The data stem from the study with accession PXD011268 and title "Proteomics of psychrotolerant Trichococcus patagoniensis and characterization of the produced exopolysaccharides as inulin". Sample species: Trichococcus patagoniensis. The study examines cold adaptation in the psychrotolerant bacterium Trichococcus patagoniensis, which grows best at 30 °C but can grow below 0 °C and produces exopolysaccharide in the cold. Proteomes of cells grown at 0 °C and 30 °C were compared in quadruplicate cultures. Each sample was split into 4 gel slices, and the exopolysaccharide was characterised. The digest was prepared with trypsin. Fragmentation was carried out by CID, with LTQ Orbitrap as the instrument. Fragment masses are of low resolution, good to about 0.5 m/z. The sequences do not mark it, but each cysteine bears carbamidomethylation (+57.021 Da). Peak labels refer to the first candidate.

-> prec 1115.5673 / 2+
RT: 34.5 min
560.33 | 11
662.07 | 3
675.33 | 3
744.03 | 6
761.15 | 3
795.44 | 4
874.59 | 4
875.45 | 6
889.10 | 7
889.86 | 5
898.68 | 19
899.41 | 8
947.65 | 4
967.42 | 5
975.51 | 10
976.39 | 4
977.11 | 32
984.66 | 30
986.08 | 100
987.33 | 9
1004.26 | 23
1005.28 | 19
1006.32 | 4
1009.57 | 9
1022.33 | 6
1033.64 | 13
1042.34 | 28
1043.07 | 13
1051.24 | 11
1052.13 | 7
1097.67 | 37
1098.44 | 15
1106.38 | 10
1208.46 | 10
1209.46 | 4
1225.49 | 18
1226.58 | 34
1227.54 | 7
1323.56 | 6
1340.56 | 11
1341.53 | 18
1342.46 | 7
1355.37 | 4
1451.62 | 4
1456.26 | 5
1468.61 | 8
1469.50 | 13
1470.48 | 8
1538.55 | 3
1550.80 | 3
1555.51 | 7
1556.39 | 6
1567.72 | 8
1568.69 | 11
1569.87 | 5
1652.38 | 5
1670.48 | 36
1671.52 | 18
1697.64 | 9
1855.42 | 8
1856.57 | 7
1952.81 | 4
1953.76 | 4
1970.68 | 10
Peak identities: 560.33: y5, 662.07: b6, 675.33: y6, 744.03: b7-NH3, 761.15: b7, 875.45: y8, 898.68: y16++, 977.11: b18-H2O++, 986.08: b18++, 1004.26: b9, 1022.33: y9, 1042.34: b19++ or y19++, 1106.38: precursor-H2O++, 1208.46: b11, 1226.58: y11, 1227.54: y11 isotope, 1323.56: y12-H2O, 1341.53: y12, 1342.46: y12 isotope, 1355.37: b12, 1451.62: y13-H2O, 1469.50: y13, 1470.48: y13 isotope, 1538.55: b14-NH3, 1550.80: y14-H2O, 1555.51: b14, 1556.39: b14 isotope, 1568.69: y14, 1569.87: y14 isotope, 1670.48: b15, 1671.52: b15 isotope, 1697.64: y15, 1952.81: b18-H2O, 1970.68: b18
Best candidate: FNGDVEVKDGFFTVN(+0.98)GKDIK [very high, 98%]
PTMs: deamidation on N15
Formula: C101H152N24O33
Calculated mass: 2229.0954 Da
Bonds covered: 11 of 19
Protein: Glyceraldehyde-3-phosphate dehydrogenase (C8U37_105161, A0A2T5IN64)
Location: 54-73
Taxon: Trichococcus patagoniensis
Measured neutral mass: 2229.120 Da